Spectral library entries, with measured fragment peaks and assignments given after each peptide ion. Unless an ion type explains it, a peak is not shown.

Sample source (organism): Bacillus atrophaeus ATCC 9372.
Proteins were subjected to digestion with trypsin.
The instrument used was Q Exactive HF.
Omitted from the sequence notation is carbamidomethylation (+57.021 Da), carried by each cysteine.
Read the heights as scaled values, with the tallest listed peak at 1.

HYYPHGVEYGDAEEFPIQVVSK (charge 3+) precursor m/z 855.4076
  234.145 : 0.18 y2
  273.133 : 0.26 a2
  301.128 : 0.43 b2
  333.212 : 0.14 y3
  339.200 : 0.26 int PIQ
  378.165 : 0.26 b6(2+)
  385.741 : 0.15 y7(2+)
  427.697 : 0.15 b7(2+)
  438.266 : 0.17 int PIQV
  446.179 : 0.24 b3-H2O
  492.221 : 0.49 b8(2+)
  560.337 : 0.13 y5
  602.255 : 0.10 b10(2+)
  659.778 : 0.46 b11(2+)
  695.300 : 0.32 b12(2+)
  698.300 : 0.21 b5
  755.326 : 0.10 b6
  759.813 : 0.27 b13(2+)
  770.477 : 1.00 y7
  824.343 : 0.52 b14(2+)
  1046.569 : 0.31 y9
  1246.669 : 0.14 y11
  1318.549 : 0.11 b11
  1418.711 : 0.20 y13
  1794.737 : 0.11 b15
Chance of being right: 0.99

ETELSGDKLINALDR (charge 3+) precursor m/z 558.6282
  158.093 : 0.10 y1-NH3
  173.129 : 0.35 int LS-CO
  175.118 : 0.51 y1
  183.113 : 0.09 int LS-H2O
  201.123 : 0.61 int LS
  203.102 : 0.19 a2
  213.086 : 0.32 b2-H2O
  228.134 : 0.20 int IN
  231.097 : 0.15 b2
  244.128 : 0.11 int DK
  258.146 : 0.10 int LSG
  290.145 : 0.09 y2
  342.128 : 0.28 b3-H2O
  388.181 : 0.16 int SGDK
  403.230 : 0.26 y3
  414.235 : 0.10 int GDKL
  471.787 : 0.17 y8(2+)
  474.269 : 0.21 y4
  542.241 : 0.09 b5-H2O
  588.308 : 1.00 y5
  601.330 : 0.81 y11(2+)
  657.873 : 0.39 y12(2+)
  701.392 : 0.84 y6
  713.386 : 0.11 y13-H2O(2+)
  722.392 : 0.24 y13(2+)
  814.475 : 0.48 y7
  942.568 : 0.10 y8
  955.466 : 0.20 b9-H2O
  956.458 : 0.10 b9-NH3
Chance of being right: 0.99

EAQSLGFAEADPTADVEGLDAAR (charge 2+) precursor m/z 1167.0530
  175.119 : 0.07 y1
  201.087 : 0.05 b2
  311.133 : 0.05 b3-H2O
  317.192 : 0.15 y3
  329.145 : 0.04 b3
  398.166 : 0.11 b4-H2O
  416.179 : 0.06 b4
  419.193 : 0.03 int FAEA
  432.220 : 0.10 y4
  501.266 : 0.06 a5
  511.252 : 0.07 b5-H2O
  529.258 : 0.04 b5
  568.273 : 0.10 b6-H2O
  569.264 : 0.05 b6-NH3
  586.284 : 0.04 b6
  602.327 : 0.14 y6
  715.341 : 0.06 b7-H2O
  716.332 : 0.03 b7-NH3
  731.369 : 0.12 y7
  733.346 : 0.07 b7
  786.372 : 0.07 b8-H2O
  787.364 : 0.03 b8-NH3
  804.389 : 0.05 b8
  830.433 : 0.17 y8
  945.458 : 0.10 y9
  1016.491 : 0.08 y10
  1117.565 : 0.03 y11
  1119.499 : 0.04 b11
  1196.594 : 0.04 y12-H2O
  1214.597 : 1.00 y12
  1329.624 : 0.28 y13
  1400.666 : 0.28 y14
  1529.709 : 0.19 y15
  1600.748 : 0.27 y16
  1602.711 : 0.09 b16
  1747.811 : 0.09 y17
  1804.842 : 0.28 y18
  1917.918 : 0.03 y19
  1918.926 : 0.05 y19 13C
Chance of being right: 0.99

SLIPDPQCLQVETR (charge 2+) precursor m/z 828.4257
  129.112 : 0.02 imm. R
  173.128 : 0.20 a2
  175.119 : 0.04 y1
  185.092 : 0.06 int PD-CO
  201.123 : 0.41 b2
  213.087 : 0.12 int PD
  226.119 : 0.11 int PQ
  276.166 : 0.14 y2
  314.207 : 0.08 b3
  405.207 : 0.06 y3
  438.200 : 0.02 int PDPQ
  504.276 : 0.08 y4
  508.250 : 0.03 y8-H2O(2+)
  557.275 : 0.06 y9-NH3(2+)
  565.783 : 1.00 y9(2+)
  623.297 : 0.06 y10(2+)
  632.333 : 0.09 y5
  671.823 : 0.51 y11(2+)
  728.364 : 0.08 y12(2+)
  745.420 : 0.07 y6
  905.453 : 0.22 y7
  1033.501 : 0.03 y8
  1130.558 : 0.68 y9
  1245.579 : 0.06 y10
  1342.640 : 0.57 y11
Chance of being right: 0.99